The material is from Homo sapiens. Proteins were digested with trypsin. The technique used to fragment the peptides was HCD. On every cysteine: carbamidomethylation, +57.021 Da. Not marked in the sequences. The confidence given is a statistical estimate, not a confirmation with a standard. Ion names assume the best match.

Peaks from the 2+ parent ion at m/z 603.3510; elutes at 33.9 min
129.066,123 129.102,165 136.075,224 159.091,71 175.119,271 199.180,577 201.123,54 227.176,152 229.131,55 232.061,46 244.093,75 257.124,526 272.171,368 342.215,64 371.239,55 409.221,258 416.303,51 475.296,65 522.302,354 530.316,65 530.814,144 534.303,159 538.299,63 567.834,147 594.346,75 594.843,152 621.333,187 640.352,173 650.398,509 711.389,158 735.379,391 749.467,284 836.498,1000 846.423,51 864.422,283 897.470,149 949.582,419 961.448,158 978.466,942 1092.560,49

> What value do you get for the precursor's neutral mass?
Take the m/z, subtract 1.00728, multiply what remains by 2, and you get 1204.687 Da.

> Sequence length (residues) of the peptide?
11 residues long.

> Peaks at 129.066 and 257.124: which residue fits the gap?
Subtraction gives 128.058, which matches the residue mass of glutamine (Q) (128.059).

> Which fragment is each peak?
{"y1 +R": 175.119, "y3 +YA": 409.221, "y4 +L": 522.302, "y5 +K": 650.398, "y6 +V": 749.467, "y7 +S": 836.498, "y8 +L": 949.582, "y8²⁺": 475.296, "y10²⁺ +GQ": 567.834, "b2 +AG": 129.066, "b3 +Q": 257.124, "y9-H2O²⁺": 530.316, "y9-NH3²⁺": 530.814, "b6-H2O": 538.299, "a3": 229.131, "p-H2O²⁺": 594.346, "p-NH3²⁺": 594.843, "internal-LS": 201.123, "imm(Y)": 136.075}

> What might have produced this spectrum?
AGQLSVKLYAR
Posterior probability: 0.99

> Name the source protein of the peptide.
Complement component C8 gamma chain (C8G, P07360), residues 143 to 153.

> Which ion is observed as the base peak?
m/z 836.498 is y7: the last 7 residues (SVKLYAR), charge 1+.

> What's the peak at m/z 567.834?
The peak at m/z 567.834 is y10²⁺: the last 10 residues (GQLSVKLYAR), charge 2+.